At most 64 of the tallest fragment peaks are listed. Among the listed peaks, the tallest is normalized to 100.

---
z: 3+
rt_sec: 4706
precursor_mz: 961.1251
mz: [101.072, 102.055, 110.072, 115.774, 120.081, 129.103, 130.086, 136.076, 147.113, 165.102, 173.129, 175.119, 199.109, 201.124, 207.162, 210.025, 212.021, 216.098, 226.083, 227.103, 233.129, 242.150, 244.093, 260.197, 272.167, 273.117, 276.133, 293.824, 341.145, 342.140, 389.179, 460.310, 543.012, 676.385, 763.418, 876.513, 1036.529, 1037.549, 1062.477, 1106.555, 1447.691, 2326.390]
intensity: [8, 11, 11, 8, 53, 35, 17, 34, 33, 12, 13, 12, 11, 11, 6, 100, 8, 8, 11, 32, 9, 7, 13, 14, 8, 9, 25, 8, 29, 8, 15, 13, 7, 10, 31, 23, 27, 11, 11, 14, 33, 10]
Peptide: FQLSGQSIEAENEPENAC[+57.0215]LSTDSLIK via the M+1 peak
Estimated probability: 0.90
Molecular formula: C121H194N32O47S
Theoretical neutral mass: 2879.3495 Da
Taxon: Homo sapiens
Precursor neutral mass: 2880.353 Da (M+1 peak)
Stretches of unproven order: F1-Q2, L3-E13, P14-A17, T21-D22, S23-L24
Assignments:
| m/z | ion |
|---|---|
| 101.07 | imm(Q) |
| 102.06 | imm(E) |
| 120.08 | imm(F) |
| 129.10 | y1-H2O |
| 130.09 | y1-NH3 |
| 147.11 | y1 |
| 260.20 | y2 |
| 273.12 | SGQ internal |
| 276.13 | b2 |
| 341.15 | NEP internal |
| 460.31 | y4 |
| 676.39 | y6 |
| 763.42 | y7 |
| 876.51 | y8 |
| 1036.53 | y9 |
| 1447.69 | y13 |

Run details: The sample material stems from Homo sapiens. The study identifies the protein content of purified human centrosomes. Two independently prepared centrosome fractions were analysed by nanoLC-MS/MS and their protein contents compared. Conditions of this sample: material: purified centrosomes; extract: centrosome fraction; method: nanoLC-MS/MS, Q Exactive. The protease used was trypsin. Precursors were fragmented using HCD.